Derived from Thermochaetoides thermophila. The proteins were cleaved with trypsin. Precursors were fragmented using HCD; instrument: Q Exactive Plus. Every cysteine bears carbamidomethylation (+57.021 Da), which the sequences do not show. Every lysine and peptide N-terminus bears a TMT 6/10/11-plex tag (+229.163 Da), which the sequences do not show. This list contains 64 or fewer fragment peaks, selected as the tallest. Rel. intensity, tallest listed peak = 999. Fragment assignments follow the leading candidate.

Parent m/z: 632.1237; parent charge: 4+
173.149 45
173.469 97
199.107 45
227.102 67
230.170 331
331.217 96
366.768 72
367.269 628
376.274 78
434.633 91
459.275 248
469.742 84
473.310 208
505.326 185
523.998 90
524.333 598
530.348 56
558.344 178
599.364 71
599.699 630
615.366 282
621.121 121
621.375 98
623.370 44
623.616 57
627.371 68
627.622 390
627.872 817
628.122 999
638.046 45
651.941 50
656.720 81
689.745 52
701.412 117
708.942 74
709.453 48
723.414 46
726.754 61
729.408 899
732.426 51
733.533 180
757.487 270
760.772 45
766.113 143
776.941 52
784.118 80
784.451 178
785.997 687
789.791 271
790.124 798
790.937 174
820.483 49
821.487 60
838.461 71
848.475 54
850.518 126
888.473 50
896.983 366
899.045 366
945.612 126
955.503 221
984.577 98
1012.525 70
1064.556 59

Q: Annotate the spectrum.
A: y1 = 376.274, y2 = 733.533, y2(2+) = 367.269, y4 = 945.612, y4(2+) = 473.310, y5(2+) = 651.941, y7(2+) = 757.487, y7(3+) = 505.326, y8(2+) = 785.997, y8(3+) = 524.333, y9(2+) = 850.518, y10(2+) = 899.045, y10(3+) = 599.699, y12(2+) = 984.577, y12(3+) = 656.720, y13(3+) = 689.745, y14(3+) = 732.426, b1 = 331.217, b2 = 459.275, b3 = 558.344, b4 = 615.366, b5 = 729.408, b7 = 955.503, b8 = 1012.525, b11(2+) = 790.937, b13(2+) = 896.983, b13-17(2+) = 888.473, a3 = 530.348, a5 = 701.412, precursor-18(4+) = 627.622, precursor-17(4+) = 627.872, int. PE-28 = 199.107, int. PE = 227.102, cleaved tag = 230.170, precursor-17(4+) isotope = 628.122

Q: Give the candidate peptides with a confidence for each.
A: TQVGNPEGPNKPN(deam)KK, probability 0.99

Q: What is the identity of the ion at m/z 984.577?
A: It is y12(2+) at m/z 984.577: the last 12 residues (GNPEGPNKPNKK), charge 2+.

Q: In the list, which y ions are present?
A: y1, y2, y4, y5, y7, y8, y9, y10, y12, y13 and y14.

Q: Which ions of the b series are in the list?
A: b1, b2, b3, b4, b5, b7, b8, b11 and b13.